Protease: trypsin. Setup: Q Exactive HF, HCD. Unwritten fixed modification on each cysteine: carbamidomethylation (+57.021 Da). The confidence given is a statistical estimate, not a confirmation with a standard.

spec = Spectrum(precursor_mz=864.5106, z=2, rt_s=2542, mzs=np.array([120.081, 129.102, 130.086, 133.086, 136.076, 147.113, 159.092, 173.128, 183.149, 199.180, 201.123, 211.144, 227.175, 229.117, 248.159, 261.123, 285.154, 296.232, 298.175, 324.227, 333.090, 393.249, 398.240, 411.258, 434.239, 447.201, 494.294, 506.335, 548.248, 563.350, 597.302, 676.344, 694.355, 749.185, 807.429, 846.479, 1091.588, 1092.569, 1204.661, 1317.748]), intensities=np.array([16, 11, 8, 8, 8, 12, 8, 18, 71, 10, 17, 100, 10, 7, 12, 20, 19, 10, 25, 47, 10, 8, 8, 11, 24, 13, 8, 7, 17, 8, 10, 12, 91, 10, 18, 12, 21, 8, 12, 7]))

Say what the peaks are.
ion	m/z
int. LP	211.144
y5	694.355
int. LP-CO	183.149
int. LPI	324.227
b3	298.175
y3	434.239
y9	1091.588
int. PY	261.123
int. LGN	285.154
y6	807.429
a2	173.128
int. PYWT	548.248
b2	201.123
int. PYW	447.201
y1	147.113
y2	248.159
y10	1204.661
y5-H2O	676.344
y1-H2O	129.102
b4	411.258
y4	597.302
int. II-CO	199.180
int. II	227.175
Imm-Y	136.076
Imm-W	159.092
b4-H2O	393.249
int. ILGN	398.240
y1-NH3	130.086
b5-H2O	506.335
y11	1317.748

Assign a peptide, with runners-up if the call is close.
SLPIILGNILPYWTK 99%

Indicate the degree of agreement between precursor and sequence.
Compared with the calculated m/z (864.5084), the error amounts to +2.6 ppm.

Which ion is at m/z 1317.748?
m/z 1317.748: y11, the last 11 residues (ILGNILPYWTK), charge 1+.

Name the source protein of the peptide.
Zinc finger protein, putative (PF3D7_1008100, Q8IJW2), residues 902 to 916.